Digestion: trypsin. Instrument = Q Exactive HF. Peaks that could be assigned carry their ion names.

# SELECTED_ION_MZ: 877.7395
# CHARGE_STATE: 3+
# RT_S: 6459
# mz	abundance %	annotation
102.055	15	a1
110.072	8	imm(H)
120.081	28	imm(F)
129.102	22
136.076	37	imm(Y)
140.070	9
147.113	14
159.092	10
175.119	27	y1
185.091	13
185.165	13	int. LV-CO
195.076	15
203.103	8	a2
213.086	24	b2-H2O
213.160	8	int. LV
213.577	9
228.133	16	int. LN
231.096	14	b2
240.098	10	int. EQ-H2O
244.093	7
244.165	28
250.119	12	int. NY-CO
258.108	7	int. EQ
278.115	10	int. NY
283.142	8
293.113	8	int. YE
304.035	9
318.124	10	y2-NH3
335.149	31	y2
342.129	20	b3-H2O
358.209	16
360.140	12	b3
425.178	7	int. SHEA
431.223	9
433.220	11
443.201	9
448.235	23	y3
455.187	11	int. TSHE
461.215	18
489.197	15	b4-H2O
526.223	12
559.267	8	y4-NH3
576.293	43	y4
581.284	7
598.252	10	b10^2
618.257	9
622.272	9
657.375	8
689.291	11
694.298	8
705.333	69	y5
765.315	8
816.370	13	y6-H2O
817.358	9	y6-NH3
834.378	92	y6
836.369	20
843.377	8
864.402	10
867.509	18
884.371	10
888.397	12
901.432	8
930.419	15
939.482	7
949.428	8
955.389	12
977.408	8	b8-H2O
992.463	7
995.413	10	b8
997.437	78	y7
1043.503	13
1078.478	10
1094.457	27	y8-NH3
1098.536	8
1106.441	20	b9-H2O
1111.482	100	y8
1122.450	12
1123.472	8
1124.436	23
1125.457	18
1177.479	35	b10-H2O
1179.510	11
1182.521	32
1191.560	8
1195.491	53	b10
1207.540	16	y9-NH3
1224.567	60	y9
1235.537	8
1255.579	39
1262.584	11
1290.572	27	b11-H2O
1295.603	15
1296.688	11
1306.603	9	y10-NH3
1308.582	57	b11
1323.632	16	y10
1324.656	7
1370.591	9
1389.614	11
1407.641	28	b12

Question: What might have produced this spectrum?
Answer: ETEFYTSHEALVLNYEEQLC(cam)R
Conf.: 99%

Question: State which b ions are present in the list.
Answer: b2, b3, b8, b10, b11 and b12.

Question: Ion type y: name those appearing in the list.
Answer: y1, y2, y3, y4, y5, y6, y7, y8, y9 and y10.